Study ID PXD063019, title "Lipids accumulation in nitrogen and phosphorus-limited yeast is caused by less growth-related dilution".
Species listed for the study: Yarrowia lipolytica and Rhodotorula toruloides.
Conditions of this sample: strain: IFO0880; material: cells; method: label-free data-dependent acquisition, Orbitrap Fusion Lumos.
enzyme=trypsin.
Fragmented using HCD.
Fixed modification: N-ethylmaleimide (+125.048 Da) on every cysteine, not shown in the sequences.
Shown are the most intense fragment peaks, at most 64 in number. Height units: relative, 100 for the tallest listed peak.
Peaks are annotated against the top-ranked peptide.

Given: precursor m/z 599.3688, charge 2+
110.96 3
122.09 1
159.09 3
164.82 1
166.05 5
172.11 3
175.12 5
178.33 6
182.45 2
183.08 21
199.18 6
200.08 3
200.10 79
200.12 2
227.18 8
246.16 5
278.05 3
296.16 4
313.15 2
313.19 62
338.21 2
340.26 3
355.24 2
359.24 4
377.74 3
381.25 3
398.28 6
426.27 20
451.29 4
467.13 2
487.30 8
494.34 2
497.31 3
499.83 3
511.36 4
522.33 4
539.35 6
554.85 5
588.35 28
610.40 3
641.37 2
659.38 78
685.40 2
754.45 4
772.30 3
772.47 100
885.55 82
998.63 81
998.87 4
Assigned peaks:
  175.12 y1
  246.16 y2
  359.24 y3
  487.30 y4
  588.35 y5
  659.38 y6
  772.47 y7
  885.55 y8
  998.63 y9
  499.83 y9(2+)
  200.10 b2
  313.19 b3
  426.27 b4
  539.35 b5
  610.40 b6
  641.37 y6-18
  754.45 y7-18
  377.74 y7-18(2+)
  554.85 y10-18(2+)
  183.08 b2-17
  296.16 b3-17
  522.33 b5-17
  172.11 a2
  398.28 a4
  511.36 a5
  199.18 internal-LL-28
  227.18 internal-LL
  340.26 internal-LLL
  355.24 internal-QLL
Suggested sequence: AQLLLATQLAR
Estimated confidence: 0.99
Formula: C53H96N16O15; Precursor error: -0.9 ppm; Share of listed intensity explained: 92%; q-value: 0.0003; Source protein: T-complex protein 1 subunit epsilon (FGENESH: predicted gene_17.4, A0A0K3CS15); Precursor neutral mass: 1196.723 Da; Order taken from the database: A1-Q2